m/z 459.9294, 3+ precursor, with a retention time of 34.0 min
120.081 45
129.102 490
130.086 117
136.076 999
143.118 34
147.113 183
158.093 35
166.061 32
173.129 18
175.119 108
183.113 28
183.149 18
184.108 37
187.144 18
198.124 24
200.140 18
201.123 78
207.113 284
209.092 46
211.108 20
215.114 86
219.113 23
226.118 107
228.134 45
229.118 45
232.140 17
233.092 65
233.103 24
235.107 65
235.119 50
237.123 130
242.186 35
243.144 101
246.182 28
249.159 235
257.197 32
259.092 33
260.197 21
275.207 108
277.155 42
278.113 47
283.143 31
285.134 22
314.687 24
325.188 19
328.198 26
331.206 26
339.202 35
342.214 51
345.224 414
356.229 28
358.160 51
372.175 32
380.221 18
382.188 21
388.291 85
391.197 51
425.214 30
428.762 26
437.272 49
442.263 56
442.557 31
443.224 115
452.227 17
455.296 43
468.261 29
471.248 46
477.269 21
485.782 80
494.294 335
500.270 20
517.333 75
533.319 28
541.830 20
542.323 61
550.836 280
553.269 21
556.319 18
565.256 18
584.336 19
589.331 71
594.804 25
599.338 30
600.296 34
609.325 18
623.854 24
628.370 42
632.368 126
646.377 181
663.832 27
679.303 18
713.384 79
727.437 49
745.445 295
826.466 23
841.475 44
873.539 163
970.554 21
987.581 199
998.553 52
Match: [+43.0058]-AYINKVEELKK
Reliability: 0.99
PTMs: carbamylation on the N-terminus
Elemental formula: C62H104N16O19
Theoretical neutral mass: 1376.7664 Da
Matched intensity: 65%
From protein: Acyl-CoA-binding protein (DBI, P07108)
Taxon: Homo sapiens
Fragment annotation:
imm. Y: 136.076
y1-H2O: 129.102
y8^2+: 494.294
y6: 745.445
y9^2+: 550.836
internal-YI-CO: 249.159
y8: 987.581
y1: 147.113
y5: 646.377
y7: 873.539
y10^2+: 632.368
y1-NH3: 130.086
y2: 275.207
internal-NK: 243.144
y3: 388.291
y8-NH3^2+: 485.782
internal-VE-CO: 201.123
y4: 517.333
y9-NH3^2+: 542.323
internal-NKV: 342.214
internal-VEE: 358.160
b3: 391.197
y7^2+: 437.272
y6-H2O: 727.437
b2: 278.113
internal-VEEL: 471.248
internal-VE: 229.118
internal-IN: 228.134
internal-INKV: 455.296
internal-YI: 277.155
y5-H2O: 628.370
internal-LK: 242.186
internal-EE: 259.092
internal-EEL: 372.175
y2-H2O: 257.197
internal-INK: 356.229
y7-NH3^2+: 428.762
y5-H2O^2+: 314.687
y10-NH3^2+: 623.854
y8-NH3: 970.554
y9-H2O^2+: 541.830
internal-VE-H2O: 211.108
internal-EELK: 500.270
internal-IN-CO: 200.140

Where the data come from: Source organism: Homo sapiens. Recorded for this sample: clinical group: histologically normal; time: fetal; material: testis; extract: basic reversed-phase peptide fractionation; method: basic reversed-phase fractionation, LTQ Orbitrap Elite; fraction: 22. Proteolysis: trypsin. Precursor fragmentation: HCD.